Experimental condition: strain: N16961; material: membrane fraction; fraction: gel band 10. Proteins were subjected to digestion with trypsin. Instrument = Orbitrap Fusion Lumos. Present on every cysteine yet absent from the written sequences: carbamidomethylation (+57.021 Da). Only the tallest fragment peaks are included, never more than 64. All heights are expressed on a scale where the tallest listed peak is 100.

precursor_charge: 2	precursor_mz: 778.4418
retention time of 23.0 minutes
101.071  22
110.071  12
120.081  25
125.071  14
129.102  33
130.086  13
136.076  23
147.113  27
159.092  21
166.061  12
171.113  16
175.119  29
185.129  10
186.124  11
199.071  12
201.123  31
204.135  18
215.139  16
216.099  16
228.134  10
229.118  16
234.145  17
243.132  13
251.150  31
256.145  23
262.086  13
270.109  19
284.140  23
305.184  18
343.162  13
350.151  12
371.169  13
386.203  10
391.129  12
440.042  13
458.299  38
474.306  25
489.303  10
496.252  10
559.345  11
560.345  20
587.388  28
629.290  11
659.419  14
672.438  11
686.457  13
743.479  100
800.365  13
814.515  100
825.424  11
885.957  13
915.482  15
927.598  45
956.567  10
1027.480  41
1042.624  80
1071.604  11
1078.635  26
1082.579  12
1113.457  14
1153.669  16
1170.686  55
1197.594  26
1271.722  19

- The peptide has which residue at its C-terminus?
  R, arginine.

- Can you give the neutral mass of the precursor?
  1554.869 Da, which is the difference m/z − 1.00728 multiplied by 2.

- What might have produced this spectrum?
  IGSQQDLAGVISVLR
Estimated probability: 0.99

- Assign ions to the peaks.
  y1 175.119 | y4 474.306 | y5 587.388 | y6 686.457 | y7 743.479 | y8 814.515 | y9 927.598 | y10 1042.624 | y11 1170.686 | b2 171.113 | b4 386.203 | b6 629.290 | b11 1082.579 | y11-NH3 1153.669 | b5-H2O 496.252 | int(AGV) 228.134 | immonium Q 101.071

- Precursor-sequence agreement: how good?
  Expected m/z 778.4438; deviation -2.5 ppm.

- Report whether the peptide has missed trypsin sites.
  No, none.